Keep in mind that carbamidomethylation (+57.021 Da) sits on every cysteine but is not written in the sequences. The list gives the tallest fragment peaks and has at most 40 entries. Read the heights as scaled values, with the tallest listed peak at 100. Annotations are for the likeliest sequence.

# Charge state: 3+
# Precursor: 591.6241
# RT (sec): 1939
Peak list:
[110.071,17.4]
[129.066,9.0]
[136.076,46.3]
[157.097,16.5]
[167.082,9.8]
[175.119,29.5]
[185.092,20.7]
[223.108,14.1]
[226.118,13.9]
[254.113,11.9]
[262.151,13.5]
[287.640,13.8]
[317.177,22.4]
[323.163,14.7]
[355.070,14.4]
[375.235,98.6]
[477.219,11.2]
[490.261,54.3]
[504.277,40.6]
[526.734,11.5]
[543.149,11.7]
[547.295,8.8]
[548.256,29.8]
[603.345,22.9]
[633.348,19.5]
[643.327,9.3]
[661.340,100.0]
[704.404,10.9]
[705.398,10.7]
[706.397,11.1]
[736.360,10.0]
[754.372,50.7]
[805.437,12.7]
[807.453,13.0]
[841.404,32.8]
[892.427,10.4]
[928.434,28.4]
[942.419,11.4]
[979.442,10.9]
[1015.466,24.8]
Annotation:
175.119  y1
262.151  y2
375.235  y3
490.261  y4
754.372  y6
841.404  y7
928.434  y8
1015.466  y9
477.219  b5
548.256  b6
661.340  b7
736.360  y6-H2O
643.327  b7-H2O
633.348  a7
157.097  int PS-CO
167.082  int PS-H2O
185.092  int PS
226.118  int PQ
547.295  int PQHAL
110.071  imm(H)
136.076  imm(Y)
Sequence: GGPQHALPSSSYTDLSR (confidence 99%)
Formula: C75H117N23O27
Explained intensity: 70%
Bond coverage: 11 of 16
Protein: Peroxisome proliferator-activated receptor delta (PPARD, Q03181)
Residues: 31-47
Taxon: Homo sapiens
Neutral mass: 1771.850 Da
Stretches of unproven order: G1-H5, Y12-T13

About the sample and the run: The origin of the sample is Homo sapiens. Fragmentation was carried out by HCD.